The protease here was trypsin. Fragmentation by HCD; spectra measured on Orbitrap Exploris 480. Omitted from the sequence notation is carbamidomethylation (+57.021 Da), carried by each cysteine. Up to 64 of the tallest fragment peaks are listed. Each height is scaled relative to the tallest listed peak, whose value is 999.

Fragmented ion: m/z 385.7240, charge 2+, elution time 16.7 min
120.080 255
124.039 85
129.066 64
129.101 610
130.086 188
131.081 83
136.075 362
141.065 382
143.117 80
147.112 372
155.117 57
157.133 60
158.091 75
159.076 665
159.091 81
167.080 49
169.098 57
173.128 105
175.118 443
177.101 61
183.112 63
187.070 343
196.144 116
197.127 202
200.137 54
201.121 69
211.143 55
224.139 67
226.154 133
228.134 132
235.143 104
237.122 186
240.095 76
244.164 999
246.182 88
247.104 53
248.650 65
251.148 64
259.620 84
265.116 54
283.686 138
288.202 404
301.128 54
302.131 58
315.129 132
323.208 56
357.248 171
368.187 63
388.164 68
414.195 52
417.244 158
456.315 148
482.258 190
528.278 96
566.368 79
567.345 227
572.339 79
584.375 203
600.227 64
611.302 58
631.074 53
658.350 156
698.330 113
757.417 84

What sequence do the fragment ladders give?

With a charge of 2+, the precursor at m/z 385.7240 amounts to 769.433 Da as a neutral molecule.

Reading from the C-terminal end, the y series starts at water plus a proton (19.018):
y1 147.112: +128.094 = K
y2 244.164: +97.052 = P
y3 357.248: +113.084 = L/I
y4 456.315: +99.067 = V
y5 584.375: +128.060 = Q
Subtracting the last y ion from MH+: 186.07 = a mass that would fit W, or A + D, or E + G

Series: b; read from: N-terminus; start: a proton (1.007):
b(n) 187.070: +186.063 = a mass that would fit W, or A + D, or E + G
b(n) 315.129: +128.059 = Q
b(n) 414.195: +99.066 = V
From the last b ion to the whole peptide (MH+ - H2O): 338.24 = residues not identified by this step

From these steps alone: [186.063 Da]QVLPK. Mass does not tell L from I, so L stands for either.

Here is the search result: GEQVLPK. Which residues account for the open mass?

Gap 186.063 -> GE (186.064)
Peptide mass: 769.433 Da (calculated).

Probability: 0.98
Interpreted peaks:
- y(1)-H2O, 129.101
- y(1)-NH3, 130.086
- y(1), 147.112
- a(2), 159.076
- b(2), 187.070
- y(2)-H2O, 226.154
- y(2), 244.164
- b(3), 315.129
- y(3), 357.248
- b(4), 414.195
- y(4), 456.315
- y(5)-NH3, 567.345
- y(5), 584.375